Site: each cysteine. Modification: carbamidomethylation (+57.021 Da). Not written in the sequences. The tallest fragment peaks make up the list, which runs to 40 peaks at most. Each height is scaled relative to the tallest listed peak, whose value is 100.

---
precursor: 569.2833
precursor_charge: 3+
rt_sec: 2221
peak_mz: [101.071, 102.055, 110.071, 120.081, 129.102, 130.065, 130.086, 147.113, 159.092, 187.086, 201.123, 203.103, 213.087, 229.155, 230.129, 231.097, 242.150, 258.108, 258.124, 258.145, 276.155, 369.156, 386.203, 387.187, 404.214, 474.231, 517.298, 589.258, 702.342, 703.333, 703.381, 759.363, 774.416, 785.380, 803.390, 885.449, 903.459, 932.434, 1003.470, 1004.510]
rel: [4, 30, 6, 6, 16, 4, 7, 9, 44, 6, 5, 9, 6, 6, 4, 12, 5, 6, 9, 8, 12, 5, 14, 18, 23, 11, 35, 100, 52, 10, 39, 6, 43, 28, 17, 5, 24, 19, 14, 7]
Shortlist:
1) RTTDDLTEAWLQEK	0.99
Elemental formula: C73H116N20O27
Share of listed intensity explained: 92%
Bond coverage: 10 of 13
Source protein: Glia maturation factor gamma (GMFG, O60234)
Species: Homo sapiens
Order taken from the database: R1-D4
What each peak is: 101.07 = Imm-Q; 102.06 = Imm-E; 129.10 = y1-H2O+; 130.09 = y1-NH3+; 147.11 = y1+; 159.09 = Imm-W; 203.10 = internal TT; 213.09 = internal TE-H2O; 230.13 = internal AW-CO; 231.10 = internal TE; 242.15 = internal LQ; 258.11 = internal QE; 258.12 = internal AW; 258.15 = y2-H2O+; 276.16 = y2+; 386.20 = y3-H2O+; 387.19 = y3-NH3+; 404.21 = y3+; 474.23 = b4+; 517.30 = y4+; 589.26 = b5+; 702.34 = b6+; 703.38 = y5+; 774.42 = y6+; 785.38 = b7-H2O+; 803.39 = b7+; 885.45 = y7-H2O+; 903.46 = y7+; 932.43 = b8+; 1003.47 = b9+; 1004.51 = y8+

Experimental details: Taxonomy: Homo sapiens. Conditions of this sample: clinical group: histologically normal; time: adult; material: B cells; extract: basic reversed-phase peptide fractionation; method: basic reversed-phase fractionation, LTQ Orbitrap Velos; fraction: 30. Ions fragmented via HCD.